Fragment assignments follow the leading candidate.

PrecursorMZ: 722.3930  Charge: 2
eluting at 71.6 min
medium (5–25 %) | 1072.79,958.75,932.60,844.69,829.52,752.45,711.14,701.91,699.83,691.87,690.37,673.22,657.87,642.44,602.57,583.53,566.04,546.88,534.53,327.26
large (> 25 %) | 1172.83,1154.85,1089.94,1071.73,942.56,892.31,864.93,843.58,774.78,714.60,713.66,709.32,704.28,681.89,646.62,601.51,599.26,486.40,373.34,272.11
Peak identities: {"y2": 272.11, "a4": 327.26, "y3": 373.34, "y4": 486.40, "y5-H2O": 583.53, "y5": 601.51, "y5 M+1": 602.57, "precursor-H2O++": 713.66, "y6": 714.60, "b8": 843.58, "b8 M+1": 844.69, "y8": 942.56, "b9": 958.75, "b10": 1071.73, "b10 M+1": 1072.79, "y9": 1089.94, "b11-H2O": 1154.85, "b11": 1172.83}
Leading candidate: AALVM(+15.99)DLIDLTPR
Assignment confidence: confident, 99%
Modified residues: oxidation on M5; Chemical formula: C63H110N16O20S; Monoisotopic mass: 1442.7803 Da; Mass error: -6.1 ppm; Backbone bonds with an ion: 7 of 12; Protein: Histone-lysine N-methyltransferase, H3 lysine-36 specific (NSD1, Q96L73); Residues: 2452-2464; Protein's organism: Homo sapiens; Residues whose order the peaks leave open: A1-V4, D6-L7, P12-R13

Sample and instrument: The sample was obtained from Homo sapiens. The proteins had been digested by trypsin. Acquisition: CID on LTQ Orbitrap Velos. Fragments were measured at unit resolution, so match them within 0.5 m/z.